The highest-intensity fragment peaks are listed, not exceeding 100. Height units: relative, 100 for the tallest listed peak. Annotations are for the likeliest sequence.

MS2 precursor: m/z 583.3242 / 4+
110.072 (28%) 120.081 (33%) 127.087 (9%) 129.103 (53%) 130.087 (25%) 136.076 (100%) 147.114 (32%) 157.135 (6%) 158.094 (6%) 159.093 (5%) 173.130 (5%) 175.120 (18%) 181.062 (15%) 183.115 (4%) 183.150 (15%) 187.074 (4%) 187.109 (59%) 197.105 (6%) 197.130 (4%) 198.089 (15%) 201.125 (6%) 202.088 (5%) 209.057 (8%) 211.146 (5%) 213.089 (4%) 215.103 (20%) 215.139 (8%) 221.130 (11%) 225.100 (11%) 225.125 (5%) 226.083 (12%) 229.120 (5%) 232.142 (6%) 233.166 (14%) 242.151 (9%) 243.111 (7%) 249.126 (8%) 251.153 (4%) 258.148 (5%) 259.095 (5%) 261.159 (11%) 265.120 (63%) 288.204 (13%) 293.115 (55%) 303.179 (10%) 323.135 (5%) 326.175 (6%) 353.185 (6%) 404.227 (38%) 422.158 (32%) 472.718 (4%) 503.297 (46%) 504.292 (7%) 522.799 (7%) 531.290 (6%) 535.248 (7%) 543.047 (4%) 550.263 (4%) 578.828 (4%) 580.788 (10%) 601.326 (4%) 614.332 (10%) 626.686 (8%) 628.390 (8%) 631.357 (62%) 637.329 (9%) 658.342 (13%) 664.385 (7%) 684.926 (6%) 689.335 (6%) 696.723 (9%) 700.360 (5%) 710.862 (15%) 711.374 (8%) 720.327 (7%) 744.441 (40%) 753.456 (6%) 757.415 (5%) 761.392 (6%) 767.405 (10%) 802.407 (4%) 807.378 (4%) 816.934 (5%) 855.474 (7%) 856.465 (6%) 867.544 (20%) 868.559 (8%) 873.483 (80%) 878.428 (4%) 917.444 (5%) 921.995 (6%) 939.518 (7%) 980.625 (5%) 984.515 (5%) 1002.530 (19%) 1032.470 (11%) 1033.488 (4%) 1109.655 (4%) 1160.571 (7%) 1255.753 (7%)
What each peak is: [(110.072, "immonium H"), (120.081, "immonium F"), (129.103, "y1-H2O"), (130.087, "y1-NH3"), (147.114, "y1"), (201.125, "y4-NH3^2"), (225.100, "b2-H2O"), (226.083, "b2-NH3"), (243.111, "b2"), (323.135, "b3-NH3"), (326.175, "internal-PLD"), (472.718, "b8-H2O^2"), (522.799, "y18^4"), (550.263, "b5-H2O"), (578.828, "p-H2O^4"), (626.686, "y16^3"), (628.390, "y11^2"), (664.385, "y17^3"), (684.926, "y12^2"), (696.723, "y18^3"), (744.441, "y13-H2O^2"), (753.456, "y13^2"), (807.378, "b7-H2O"), (867.544, "y8"), (873.483, "y15-NH3^2"), (939.518, "y16^2"), (980.625, "y9"), (1255.753, "y11")]
Potential peptides:
1) QNPLDEQHIFQLPVRPTAVK - 90%
Mods: none
Formula: C105H168N30O30
Mass error: +5.8 ppm
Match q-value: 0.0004
Organism: Homo sapiens
Order not shown by the fragments: Q1-N2, D5-Q7, F10-Q11, P13-V19

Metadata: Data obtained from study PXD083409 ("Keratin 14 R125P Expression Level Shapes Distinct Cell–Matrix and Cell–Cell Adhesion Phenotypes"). Organism: Homo sapiens. Conditions of this sample: material: integrin adhesion complexes from keratinocytes; time: 72 h culture; extract: DTBP-crosslinked integrin adhesion complex isolation, in-gel trypsin digestion. Peptides were produced with trypsin as the protease. Instrument of acquisition: Q Exactive HF.